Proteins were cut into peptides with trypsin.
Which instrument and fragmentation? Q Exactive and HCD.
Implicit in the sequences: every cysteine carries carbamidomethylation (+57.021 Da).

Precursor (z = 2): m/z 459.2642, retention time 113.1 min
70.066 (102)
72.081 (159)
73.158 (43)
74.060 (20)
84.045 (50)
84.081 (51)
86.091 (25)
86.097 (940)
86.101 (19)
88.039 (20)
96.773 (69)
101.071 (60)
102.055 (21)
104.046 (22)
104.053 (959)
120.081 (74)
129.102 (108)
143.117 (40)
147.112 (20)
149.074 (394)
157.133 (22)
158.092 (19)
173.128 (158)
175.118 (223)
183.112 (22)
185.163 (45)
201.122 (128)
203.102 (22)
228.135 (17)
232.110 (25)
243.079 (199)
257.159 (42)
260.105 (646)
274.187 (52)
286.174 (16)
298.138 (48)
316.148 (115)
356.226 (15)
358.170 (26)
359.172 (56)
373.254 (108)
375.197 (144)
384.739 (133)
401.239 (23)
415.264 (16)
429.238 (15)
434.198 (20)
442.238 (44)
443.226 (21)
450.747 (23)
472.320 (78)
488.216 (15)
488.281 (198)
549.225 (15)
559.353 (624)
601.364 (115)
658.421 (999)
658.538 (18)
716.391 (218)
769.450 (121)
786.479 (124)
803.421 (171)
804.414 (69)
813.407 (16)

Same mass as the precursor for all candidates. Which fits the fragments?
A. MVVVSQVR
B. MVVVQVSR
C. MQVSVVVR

The answer is C, MQVSVVVR.

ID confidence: 0.99
Ion assignments: immonium V = 72.081 | immonium Q-17 = 84.045 | immonium Q = 101.071 | immonium M = 104.053 | y1-17 = 158.092 | y1 = 175.118 | internal QV = 228.135 | a2 = 232.110 | b2-17 = 243.079 | y2-17 = 257.159 | b2 = 260.105 | y2 = 274.187 | internal VSV = 286.174 | y3-17 = 356.226 | b3 = 359.172 | y3 = 373.254 | y7-18^2+ = 384.739 | precursor-17^2+ = 450.747 | y4 = 472.320 | y5 = 559.353 | y6 = 658.421 | y7-17 = 769.450 | y7 = 786.479